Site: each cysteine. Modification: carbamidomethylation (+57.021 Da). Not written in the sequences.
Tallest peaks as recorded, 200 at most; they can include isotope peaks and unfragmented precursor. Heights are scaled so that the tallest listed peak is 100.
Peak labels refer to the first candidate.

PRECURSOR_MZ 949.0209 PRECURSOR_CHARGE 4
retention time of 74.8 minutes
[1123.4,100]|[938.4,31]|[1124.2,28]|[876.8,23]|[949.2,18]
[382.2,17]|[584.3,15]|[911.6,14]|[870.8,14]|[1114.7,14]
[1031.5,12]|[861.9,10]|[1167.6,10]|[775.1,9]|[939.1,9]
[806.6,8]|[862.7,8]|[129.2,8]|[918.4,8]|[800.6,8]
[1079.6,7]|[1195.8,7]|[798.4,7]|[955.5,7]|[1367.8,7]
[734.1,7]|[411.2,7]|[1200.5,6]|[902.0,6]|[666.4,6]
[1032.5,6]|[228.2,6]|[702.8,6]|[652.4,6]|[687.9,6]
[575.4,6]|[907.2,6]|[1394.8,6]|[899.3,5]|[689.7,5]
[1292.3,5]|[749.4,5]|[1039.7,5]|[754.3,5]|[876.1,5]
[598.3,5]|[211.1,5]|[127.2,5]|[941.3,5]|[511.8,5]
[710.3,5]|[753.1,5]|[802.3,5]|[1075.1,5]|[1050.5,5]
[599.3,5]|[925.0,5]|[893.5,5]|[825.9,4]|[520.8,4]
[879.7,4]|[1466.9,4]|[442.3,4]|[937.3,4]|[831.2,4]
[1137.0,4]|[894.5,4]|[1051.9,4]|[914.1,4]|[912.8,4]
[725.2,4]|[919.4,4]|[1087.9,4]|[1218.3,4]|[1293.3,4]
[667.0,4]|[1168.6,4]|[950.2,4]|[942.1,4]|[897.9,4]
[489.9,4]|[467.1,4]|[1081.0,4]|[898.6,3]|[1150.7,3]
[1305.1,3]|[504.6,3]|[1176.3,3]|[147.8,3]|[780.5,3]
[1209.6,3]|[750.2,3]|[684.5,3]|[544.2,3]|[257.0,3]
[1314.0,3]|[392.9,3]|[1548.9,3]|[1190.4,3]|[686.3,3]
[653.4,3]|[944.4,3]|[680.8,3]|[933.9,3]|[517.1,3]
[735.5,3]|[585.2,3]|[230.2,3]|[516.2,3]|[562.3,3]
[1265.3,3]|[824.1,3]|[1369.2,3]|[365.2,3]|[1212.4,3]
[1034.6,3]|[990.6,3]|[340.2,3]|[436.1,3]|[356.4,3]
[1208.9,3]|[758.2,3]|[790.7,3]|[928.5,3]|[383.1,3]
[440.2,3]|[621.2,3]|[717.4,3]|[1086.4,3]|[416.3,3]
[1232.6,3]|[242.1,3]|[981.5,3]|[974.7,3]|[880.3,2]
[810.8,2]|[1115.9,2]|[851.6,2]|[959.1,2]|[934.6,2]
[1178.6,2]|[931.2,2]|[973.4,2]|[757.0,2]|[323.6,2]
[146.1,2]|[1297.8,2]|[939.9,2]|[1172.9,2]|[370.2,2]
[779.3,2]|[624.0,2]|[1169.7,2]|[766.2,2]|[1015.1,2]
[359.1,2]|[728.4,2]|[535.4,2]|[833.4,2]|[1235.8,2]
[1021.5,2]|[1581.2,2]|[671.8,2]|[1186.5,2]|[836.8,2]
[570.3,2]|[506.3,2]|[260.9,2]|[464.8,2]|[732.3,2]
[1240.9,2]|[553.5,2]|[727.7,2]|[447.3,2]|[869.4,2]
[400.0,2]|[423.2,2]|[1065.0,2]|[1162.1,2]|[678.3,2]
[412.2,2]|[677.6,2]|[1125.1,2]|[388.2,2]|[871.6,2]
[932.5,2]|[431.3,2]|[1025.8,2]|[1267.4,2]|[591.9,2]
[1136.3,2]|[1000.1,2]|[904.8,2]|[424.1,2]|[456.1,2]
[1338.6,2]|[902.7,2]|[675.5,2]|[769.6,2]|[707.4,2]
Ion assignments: 230.2 -> b_3, 584.3 -> b_12++, 775.1 -> b_15++, 798.4 -> b_9, 861.9 -> y_17++, 911.6 -> b_10, 912.8 -> b_10 isotope, 1031.5 -> y_20++, 1039.7 -> b_11, 1123.4 -> y_22++, 1167.6 -> b_12, 1168.6 -> b_12 isotope, 1195.8 -> y_11, 1367.8 -> y_13, 1466.9 -> y_14, 1548.9 -> b_15
Peptide call: AASGTKPNALQQPLK(carb)PSPELAAIVGDNPLPRGEVVSK
Certainty: low, 40%
Other candidates: none found
Precursor neutral mass: 3792.054 Da

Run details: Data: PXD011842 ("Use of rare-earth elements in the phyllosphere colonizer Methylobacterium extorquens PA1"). Sampled organism(s): Methylorubrum extorquens PA1. Conditions of this sample: strain: PA1; material: bacterial cells. Proteolytic enzyme: trypsin. Peptides were fragmented with HCD and the spectra were recorded on Orbitrap Fusion. MS2 resolution: low (0.5 m/z tolerance).